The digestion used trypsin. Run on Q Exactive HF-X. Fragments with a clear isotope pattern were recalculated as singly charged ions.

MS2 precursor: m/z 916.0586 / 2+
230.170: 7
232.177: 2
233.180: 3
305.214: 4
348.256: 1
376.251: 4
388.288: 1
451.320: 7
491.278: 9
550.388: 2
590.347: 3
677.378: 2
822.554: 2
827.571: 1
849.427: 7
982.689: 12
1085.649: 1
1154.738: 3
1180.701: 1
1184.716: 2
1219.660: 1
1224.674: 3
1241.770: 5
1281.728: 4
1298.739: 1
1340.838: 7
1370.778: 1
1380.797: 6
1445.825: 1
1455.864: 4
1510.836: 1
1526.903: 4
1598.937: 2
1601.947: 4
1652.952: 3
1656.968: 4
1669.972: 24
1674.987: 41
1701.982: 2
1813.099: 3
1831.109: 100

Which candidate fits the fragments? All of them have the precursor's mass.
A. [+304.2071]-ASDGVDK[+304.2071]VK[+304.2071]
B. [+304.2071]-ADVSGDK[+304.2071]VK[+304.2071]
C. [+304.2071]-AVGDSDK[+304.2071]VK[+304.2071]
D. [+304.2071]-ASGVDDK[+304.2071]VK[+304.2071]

Result: B, [+304.2071]-ADVSGDK[+304.2071]VK[+304.2071]. In terms of matched b and y ions, the counts are 8 for A, 14 for B, 8 for C and 8 for D.

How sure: 99%
Fragment assignments: 305.214 = cleaved tag; 348.256 = a1; 376.251 = b1; 451.320 = y1; 491.278 = b2; 550.388 = y2; 590.347 = b3; 677.378 = b4; 849.427 = b6; 982.689 = y3; 1154.738 = y5; 1241.770 = y6; 1281.728 = b7; 1340.838 = y7; 1380.797 = b8; 1455.864 = y8; 1831.109 = p